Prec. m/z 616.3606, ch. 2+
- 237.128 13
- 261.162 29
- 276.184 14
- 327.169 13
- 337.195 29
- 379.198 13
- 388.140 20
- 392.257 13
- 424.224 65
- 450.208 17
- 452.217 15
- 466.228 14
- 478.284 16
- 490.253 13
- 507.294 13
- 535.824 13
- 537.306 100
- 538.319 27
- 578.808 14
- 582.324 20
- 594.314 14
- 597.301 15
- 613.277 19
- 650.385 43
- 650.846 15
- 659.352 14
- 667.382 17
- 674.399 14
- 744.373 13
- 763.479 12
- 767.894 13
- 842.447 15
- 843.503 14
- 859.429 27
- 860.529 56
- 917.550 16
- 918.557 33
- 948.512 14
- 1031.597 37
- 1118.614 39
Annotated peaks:
- 424.224: y3 +YNK
- 537.306: y4 +I
- 650.385: y5 +I
- 763.479: y6 +L
- 860.529: y7 +P
- 917.550: y8 +G
- 1031.597: y9 +N
- 1118.614: y10 +S
- 582.324: b6
- 843.503: y7-NH3
- 452.217: b5-NH3
Matches: {"ISNGPLIIYNK": "99%"}
Monoisotopic mass: 1230.6972 Da; Precursor error: +7.6 ppm; Share of listed intensity explained: 46%; Cleavages seen: 8 of 10; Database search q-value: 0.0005; Species: Plasmodium berghei; Observed mass: 1230.707 Da

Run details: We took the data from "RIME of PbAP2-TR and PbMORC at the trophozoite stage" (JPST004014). Organism(s): Plasmodium berghei. Conditions of this sample: material: parasites from infected mouse whole blood; time: 12 h post infection (trophozoite stage); extract: anti-GFP chromatin immunoprecipitation (RIME). Digestion enzyme: trypsin.